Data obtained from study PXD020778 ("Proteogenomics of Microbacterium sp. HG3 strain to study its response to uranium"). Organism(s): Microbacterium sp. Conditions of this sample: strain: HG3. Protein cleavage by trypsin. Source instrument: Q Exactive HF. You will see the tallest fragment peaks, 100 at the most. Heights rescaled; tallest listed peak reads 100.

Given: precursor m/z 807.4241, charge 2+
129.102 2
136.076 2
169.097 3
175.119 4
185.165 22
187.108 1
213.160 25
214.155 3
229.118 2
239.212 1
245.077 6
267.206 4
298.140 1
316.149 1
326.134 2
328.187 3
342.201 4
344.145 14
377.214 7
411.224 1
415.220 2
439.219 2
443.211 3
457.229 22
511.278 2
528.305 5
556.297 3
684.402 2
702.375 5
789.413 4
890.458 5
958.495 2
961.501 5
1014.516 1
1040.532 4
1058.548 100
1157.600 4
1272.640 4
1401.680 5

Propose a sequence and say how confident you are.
{"LVEDVPATSPLDTTR": 0.99}

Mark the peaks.
175.12: y(1) | 377.21: y(3) | 702.38: y(6) | 789.41: y(7) | 890.46: y(8) | 961.50: y(9) | 1058.55: y(10) | 1272.64: y(12) | 1401.68: y(13) | 213.16: b(2) | 342.20: b(3) | 457.23: b(4) | 556.30: b(5) | 1040.53: y(10)-18 | 439.22: b(4)-18 | 185.17: a(2) | 528.31: a(5) | 169.10: int(PA) | 229.12: int(VE) | 245.08: int(ED) | 326.13: int(VED-18) | 344.15: int(VED) | 443.21: int(VEDV)

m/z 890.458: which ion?
That's y(8) at m/z 890.458, in other words the last 8 residues (TSPLDTTR), charge 1+.

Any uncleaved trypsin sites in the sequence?
Missed sites: 0.

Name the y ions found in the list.
y1, y3, y6, y7, y8, y9, y10, y12 and y13.